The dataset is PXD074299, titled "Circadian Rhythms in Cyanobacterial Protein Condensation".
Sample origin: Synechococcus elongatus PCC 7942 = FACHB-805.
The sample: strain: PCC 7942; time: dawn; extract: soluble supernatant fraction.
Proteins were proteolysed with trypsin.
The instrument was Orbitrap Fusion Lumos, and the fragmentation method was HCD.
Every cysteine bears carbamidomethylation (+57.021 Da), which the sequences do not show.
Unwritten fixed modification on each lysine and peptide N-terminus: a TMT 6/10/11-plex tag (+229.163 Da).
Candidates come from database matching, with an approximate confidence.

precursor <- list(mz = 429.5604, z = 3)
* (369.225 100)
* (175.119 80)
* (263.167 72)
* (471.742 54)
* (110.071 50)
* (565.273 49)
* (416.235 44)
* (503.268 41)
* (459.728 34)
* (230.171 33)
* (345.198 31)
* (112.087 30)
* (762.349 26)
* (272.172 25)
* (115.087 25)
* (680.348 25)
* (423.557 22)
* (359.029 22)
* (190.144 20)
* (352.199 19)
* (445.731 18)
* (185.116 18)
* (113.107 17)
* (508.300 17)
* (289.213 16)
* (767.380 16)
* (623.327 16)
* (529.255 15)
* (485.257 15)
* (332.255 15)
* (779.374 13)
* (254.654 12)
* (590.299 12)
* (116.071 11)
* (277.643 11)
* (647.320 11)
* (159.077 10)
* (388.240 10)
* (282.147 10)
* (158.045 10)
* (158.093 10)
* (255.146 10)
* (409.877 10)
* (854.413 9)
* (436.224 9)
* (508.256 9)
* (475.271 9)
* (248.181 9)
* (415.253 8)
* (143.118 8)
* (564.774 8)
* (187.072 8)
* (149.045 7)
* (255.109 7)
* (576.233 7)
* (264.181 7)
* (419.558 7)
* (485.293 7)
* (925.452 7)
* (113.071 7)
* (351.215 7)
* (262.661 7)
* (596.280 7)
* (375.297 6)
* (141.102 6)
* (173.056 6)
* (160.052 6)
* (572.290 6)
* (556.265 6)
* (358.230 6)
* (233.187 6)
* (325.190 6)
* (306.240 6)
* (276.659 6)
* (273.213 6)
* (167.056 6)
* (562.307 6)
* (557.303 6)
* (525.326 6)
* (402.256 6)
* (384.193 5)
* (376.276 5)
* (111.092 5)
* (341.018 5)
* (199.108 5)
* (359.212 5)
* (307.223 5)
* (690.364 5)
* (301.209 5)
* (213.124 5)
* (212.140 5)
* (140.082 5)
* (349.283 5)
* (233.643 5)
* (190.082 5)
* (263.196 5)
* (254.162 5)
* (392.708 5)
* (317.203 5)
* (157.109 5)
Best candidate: DASSGDRPPR [confident]
Mods: only the fixed ones | Chemical formula: C49[13C]4H88N17[15N]O19 | Calculated mass: 1285.6578 Da | Error: +1.2 ppm | Intensity explained: 61% | Bond coverage: 9 of 9 | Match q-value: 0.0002 | Precursor neutral mass: 1285.659 Da
Fragment matches:
| m/z | ion |
|---|---|
| 112.087 | immonium R-NH3 |
| 157.109 | y1-H2O |
| 158.093 | y1-NH3 |
| 159.077 | int(AS) |
| 173.056 | int(GD) |
| 175.119 | y1 |
| 185.116 | y3++ |
| 230.171 | tag ion |
| 254.162 | y2-H2O |
| 254.654 | y4-NH3++ |
| 255.146 | y2-NH3 |
| 263.167 | y4++ |
| 272.172 | y2 |
| 317.203 | a1 |
| 345.198 | b1 |
| 351.215 | y3-H2O |
| 352.199 | y3-NH3 |
| 369.225 | y3 |
| 384.193 | y7-NH3++ |
| 388.240 | a2 |
| 392.708 | y7++ |
| 416.235 | b2 |
| 423.557 | parent-H2O+++ |
| 436.224 | y8++ |
| 459.728 | b7++ |
| 471.742 | y9++ |
| 475.271 | a3 |
| 485.257 | b3-H2O |
| 503.268 | b3 |
| 508.256 | b8++ |
| 508.300 | y4-NH3 |
| 525.326 | y4 |
| 562.307 | a4 |
| 572.290 | b4-H2O |
| 590.299 | b4 |
| 623.327 | y5-NH3 |
| 647.320 | b5 |
| 680.348 | y6-NH3 |
| 762.349 | b6 |
| 767.380 | y7-NH3 |
| 854.413 | y8-NH3 |
| 925.452 | y9-NH3 |